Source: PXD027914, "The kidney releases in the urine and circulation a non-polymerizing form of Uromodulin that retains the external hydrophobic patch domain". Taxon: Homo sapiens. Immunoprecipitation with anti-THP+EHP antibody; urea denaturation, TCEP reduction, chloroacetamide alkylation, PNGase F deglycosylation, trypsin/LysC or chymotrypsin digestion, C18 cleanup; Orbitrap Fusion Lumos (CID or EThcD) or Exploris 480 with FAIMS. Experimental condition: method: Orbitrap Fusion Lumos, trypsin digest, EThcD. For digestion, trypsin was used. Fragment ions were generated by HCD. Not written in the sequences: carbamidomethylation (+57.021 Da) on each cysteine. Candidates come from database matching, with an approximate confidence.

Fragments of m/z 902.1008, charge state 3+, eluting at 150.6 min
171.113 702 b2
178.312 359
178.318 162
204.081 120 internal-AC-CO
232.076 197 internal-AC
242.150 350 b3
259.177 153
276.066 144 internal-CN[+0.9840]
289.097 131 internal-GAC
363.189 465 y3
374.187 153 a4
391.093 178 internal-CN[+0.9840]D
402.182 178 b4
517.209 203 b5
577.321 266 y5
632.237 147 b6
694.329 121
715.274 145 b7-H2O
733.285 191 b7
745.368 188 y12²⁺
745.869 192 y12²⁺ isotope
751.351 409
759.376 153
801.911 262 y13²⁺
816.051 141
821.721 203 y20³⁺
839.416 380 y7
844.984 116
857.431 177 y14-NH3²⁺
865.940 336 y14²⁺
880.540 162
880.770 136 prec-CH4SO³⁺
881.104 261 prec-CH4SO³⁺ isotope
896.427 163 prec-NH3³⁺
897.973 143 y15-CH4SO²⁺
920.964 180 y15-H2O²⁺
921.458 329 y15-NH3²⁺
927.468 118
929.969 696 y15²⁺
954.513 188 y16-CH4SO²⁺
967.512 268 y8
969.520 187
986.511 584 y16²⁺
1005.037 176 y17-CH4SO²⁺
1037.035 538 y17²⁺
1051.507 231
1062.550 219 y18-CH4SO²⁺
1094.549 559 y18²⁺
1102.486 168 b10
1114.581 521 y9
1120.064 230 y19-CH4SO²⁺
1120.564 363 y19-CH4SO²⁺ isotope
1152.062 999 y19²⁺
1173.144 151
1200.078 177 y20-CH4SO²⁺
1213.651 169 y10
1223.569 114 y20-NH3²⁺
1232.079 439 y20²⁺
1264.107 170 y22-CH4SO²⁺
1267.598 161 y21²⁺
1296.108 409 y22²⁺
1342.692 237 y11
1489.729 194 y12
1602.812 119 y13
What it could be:
1. LGACN[+0.9840]DTLQQLM[+15.9949]EVFKFDTISEK | very strong, 99%
Monoisotopic mass: 2703.2772 Da
Cleavages seen: 18 of 22
Species: Homo sapiens
Measured neutral mass: 2703.281 Da
Stretches of unproven order: F17-D18, T19-I20, S21-K23